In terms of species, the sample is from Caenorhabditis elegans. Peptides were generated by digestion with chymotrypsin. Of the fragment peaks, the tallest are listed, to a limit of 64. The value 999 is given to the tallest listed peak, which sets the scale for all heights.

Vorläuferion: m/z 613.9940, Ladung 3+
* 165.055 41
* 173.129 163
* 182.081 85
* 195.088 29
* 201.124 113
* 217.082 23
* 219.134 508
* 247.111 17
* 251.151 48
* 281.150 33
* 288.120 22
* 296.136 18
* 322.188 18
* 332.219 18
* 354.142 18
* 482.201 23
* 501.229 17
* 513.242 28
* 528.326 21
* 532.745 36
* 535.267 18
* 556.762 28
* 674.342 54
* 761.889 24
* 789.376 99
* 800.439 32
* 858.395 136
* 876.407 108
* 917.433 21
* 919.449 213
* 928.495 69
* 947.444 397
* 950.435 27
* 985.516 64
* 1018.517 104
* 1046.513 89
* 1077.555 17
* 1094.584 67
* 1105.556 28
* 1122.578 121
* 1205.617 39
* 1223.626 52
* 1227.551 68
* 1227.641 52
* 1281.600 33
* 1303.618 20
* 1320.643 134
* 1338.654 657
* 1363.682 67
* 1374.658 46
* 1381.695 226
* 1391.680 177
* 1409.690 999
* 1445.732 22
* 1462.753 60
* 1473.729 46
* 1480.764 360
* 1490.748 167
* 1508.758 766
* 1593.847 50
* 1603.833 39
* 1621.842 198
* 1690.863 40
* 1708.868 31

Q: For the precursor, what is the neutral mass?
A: The calculation (m/z − 1.00728) × 3 returns 1838.960 Da.

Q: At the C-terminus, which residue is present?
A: That is leucine or isoleucine (L/I).

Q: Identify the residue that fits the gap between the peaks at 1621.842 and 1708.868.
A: A difference of 87.026 is observed; it matches serine (S), residue mass 87.032.

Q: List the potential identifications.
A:
1. KKRDNSAQGHTDAVISL: very strong, 99%

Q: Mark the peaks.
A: 195.088: internal GH, 201.124: y2-H2O, 217.082: internal TD, 219.134: y2, 288.120: internal TDA, 296.136: internal GHT, 332.219: y3, 354.142: internal HTD, 528.326: b4, 800.439: b7, 928.495: b8, 985.516: b9, 1094.584: a10, 1105.556: b10-NH3, 1122.578: b10, 1205.617: b11-H2O, 1223.626: b11, 1320.643: b12-H2O, 1338.654: b12, 1381.695: a13, 1391.680: b13-H2O, 1409.690: b13, 1480.764: a14, 1490.748: b14-H2O, 1508.758: b14, 1593.847: a15, 1603.833: b15-H2O, 1621.842: b15, 1690.863: b16-H2O, 1708.868: b16

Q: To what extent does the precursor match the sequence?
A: Error in ppm: +0.2 (calculated m/z 613.9939).

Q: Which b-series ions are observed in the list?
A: b4, b7, b8, b9, b10, b11, b12, b13, b14, b15 and b16.